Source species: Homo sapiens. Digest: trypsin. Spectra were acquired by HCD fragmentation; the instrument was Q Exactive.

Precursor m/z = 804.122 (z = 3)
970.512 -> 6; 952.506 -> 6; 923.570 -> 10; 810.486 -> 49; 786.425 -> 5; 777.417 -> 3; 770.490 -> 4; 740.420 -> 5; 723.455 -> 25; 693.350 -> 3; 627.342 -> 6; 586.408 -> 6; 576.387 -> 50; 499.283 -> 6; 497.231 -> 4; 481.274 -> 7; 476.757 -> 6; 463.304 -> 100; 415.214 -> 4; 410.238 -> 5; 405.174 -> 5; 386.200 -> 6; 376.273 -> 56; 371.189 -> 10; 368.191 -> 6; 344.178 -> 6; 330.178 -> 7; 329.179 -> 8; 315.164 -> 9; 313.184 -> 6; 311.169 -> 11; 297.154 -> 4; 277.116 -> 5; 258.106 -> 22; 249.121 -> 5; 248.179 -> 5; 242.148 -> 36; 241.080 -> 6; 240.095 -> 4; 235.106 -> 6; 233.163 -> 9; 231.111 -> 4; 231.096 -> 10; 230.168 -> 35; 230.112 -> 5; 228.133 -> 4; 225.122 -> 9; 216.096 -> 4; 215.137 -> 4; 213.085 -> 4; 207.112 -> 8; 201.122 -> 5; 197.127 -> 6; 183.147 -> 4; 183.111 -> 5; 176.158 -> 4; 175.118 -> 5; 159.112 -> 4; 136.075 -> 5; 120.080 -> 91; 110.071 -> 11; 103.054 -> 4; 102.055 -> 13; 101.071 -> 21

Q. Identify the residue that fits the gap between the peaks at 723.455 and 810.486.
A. The residue mass of serine (S) is 87.032, which matches the gap of 87.031.

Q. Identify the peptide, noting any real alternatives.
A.
1) LQSVQALTEIQEFISFISK(+229.16), probable

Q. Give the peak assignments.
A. 376.273 y(1), 463.304 y(2), 576.387 y(3), 723.455 y(4), 810.486 y(5), 923.570 y(6), 242.148 b(2), 329.179 b(3), 627.342 b(6), 740.420 b(7), 970.512 b(9), 225.122 b(2)-NH3, 311.169 b(3)-H2O, 410.238 b(4)-H2O, 952.506 b(9)-H2O, 183.111 internal IS-H2O, 197.127 internal LT-H2O, 201.122 internal IS, 207.112 internal SF-CO, 213.085 internal TE-H2O, 215.137 internal LT, 216.096 internal QS, 228.133 internal VQ, 230.112 internal QE-CO, 231.096 internal TE, 235.106 internal SF, 240.095 internal QE-H2O, 249.121 internal EF-CO, 258.106 internal QE, 277.116 internal EF, 297.154 internal QSV-H2O, 313.184 internal QAL, 315.164 internal QSV, 344.178 internal LTE, 371.189 internal EIQ, 386.200 internal SVQA, 405.174 internal QEF, 415.214 internal ALTE, 101.071 imm Q, 102.055 imm E, 120.080 imm F, 230.168 whole tag